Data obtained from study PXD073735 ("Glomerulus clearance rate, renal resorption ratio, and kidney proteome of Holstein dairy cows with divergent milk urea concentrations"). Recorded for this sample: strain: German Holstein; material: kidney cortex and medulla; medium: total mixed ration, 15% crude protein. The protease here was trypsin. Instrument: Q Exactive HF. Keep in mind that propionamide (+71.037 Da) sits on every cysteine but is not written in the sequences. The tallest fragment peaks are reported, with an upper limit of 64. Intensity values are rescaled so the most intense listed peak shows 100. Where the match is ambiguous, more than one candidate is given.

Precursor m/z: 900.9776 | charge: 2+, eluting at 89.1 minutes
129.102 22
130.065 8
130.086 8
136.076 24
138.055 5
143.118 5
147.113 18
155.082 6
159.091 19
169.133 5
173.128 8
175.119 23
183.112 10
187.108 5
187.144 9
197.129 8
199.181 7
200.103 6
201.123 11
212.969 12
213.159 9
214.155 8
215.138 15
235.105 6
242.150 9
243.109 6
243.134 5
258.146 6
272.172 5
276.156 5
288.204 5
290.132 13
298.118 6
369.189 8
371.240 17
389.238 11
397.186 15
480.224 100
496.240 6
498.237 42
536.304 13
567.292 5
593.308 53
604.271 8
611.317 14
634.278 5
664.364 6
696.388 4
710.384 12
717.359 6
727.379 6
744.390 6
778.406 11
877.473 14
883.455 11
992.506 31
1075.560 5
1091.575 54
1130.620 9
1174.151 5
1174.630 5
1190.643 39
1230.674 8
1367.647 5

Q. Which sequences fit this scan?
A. [Gln->pyro-Glu]-QWVTLVVDVNQFLEK - 0.99

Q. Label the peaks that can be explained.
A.
y1-H2O+: 129.102
y1-NH3+: 130.086
y1+: 147.113
Imm-W: 159.091
internal-VT-CO: 173.128
internal-VT-H2O: 183.112
internal-TL-CO: 187.144
internal-TL-H2O: 197.129
internal-VT: 201.123
internal-LV: 213.159
internal-TL: 215.138
internal-NQ: 243.109
internal-LE: 243.134
y2-H2O+: 258.146
y2+: 276.156
b2+: 298.118
a3+: 369.189
y3+: 389.238
b3+: 397.186
b4-H2O+: 480.224
b4+: 498.237
y4+: 536.304
b5-H2O+: 593.308
b5+: 611.317
y5+: 664.364
b6+: 710.384
y6+: 778.406
y7+: 877.473
y8+: 992.506
y9+: 1091.575
y10+: 1190.643

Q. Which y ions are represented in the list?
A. y1, y2, y3, y4, y5, y6, y7, y8, y9 and y10.